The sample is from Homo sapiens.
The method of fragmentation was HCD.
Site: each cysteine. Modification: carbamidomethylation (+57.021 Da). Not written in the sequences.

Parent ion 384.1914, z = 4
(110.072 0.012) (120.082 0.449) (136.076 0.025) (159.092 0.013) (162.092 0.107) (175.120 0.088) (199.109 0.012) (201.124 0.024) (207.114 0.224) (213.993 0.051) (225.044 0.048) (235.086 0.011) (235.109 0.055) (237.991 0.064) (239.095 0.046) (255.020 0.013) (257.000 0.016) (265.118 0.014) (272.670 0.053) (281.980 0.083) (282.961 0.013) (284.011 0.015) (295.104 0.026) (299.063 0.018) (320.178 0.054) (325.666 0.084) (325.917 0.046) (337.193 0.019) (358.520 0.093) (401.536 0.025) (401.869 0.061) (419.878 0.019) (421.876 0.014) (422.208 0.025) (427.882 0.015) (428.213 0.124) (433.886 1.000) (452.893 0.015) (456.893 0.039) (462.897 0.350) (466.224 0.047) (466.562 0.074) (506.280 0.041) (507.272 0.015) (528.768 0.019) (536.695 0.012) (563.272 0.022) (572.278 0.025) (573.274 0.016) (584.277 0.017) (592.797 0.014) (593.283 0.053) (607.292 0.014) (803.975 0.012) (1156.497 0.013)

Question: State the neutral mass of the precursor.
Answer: 1532.736 Da, from (m/z − 1.00728) × 4.

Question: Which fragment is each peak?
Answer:
- y10³⁺, 433.886
- Imm-F, 120.082
- y11³⁺, 462.897
- a2, 207.114
- y8³⁺, 358.520
- y1, 175.120
- y10⁴⁺, 325.666
- b2, 235.109
- y7³⁺, 320.178
- y9-NH3²⁺, 593.283
- y4²⁺, 272.670
- y10⁴⁺ M+1, 325.917
- y9³⁺, 401.536
- y8-NH3²⁺, 528.768
- y5²⁺, 337.193
- y9-H2O²⁺, 592.797

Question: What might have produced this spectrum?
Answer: FSPEDREENVRR, probability 99%